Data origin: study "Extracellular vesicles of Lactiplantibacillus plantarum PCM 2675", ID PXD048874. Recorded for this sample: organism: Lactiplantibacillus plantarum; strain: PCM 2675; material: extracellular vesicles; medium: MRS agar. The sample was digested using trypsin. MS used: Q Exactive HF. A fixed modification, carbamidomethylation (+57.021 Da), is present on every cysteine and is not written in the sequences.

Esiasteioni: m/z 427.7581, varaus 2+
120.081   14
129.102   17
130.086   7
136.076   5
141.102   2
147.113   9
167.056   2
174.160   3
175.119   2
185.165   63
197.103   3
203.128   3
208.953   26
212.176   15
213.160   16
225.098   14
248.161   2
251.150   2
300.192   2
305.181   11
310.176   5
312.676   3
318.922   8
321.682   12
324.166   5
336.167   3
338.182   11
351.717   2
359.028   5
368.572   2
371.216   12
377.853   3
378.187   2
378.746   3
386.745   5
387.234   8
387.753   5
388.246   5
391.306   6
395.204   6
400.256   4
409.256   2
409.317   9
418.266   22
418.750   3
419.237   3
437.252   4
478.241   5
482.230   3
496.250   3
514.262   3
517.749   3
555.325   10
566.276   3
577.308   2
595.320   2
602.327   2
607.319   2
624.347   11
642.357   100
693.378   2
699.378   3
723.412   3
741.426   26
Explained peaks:
y1 147.113
y2 248.161
y3 305.181
y4 418.266
y5 555.325
y6 642.357
y6(2+) 321.682
y7 741.426
y7(2+) 371.216
b2 213.160
b3 300.192
b4 437.252
y1-18 129.102
y1-17 130.086
y4-18 400.256
y6-18 624.347
y6-18(2+) 312.676
y7-18 723.412
a2 185.165
a4 409.256
precursor-18(2+) 418.750
internal-SH-28 197.103
internal-SH 225.098
internal-HL 251.150
internal-VSH 324.166
internal-SHL 338.182
internal-SHLG 395.204
First choice: LVSHLGTK (99%)
Monoisotopic mass: 853.5022 Da
Precursor error: -0.6 ppm
Share of listed intensity explained: 68%
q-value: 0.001
Protein: YkuD domain-containing protein (Nizo2260_0034, A0AB34Y548)
Location: 63-70
Precursor neutral mass: 853.502 Da
Residues whose order the peaks leave open: none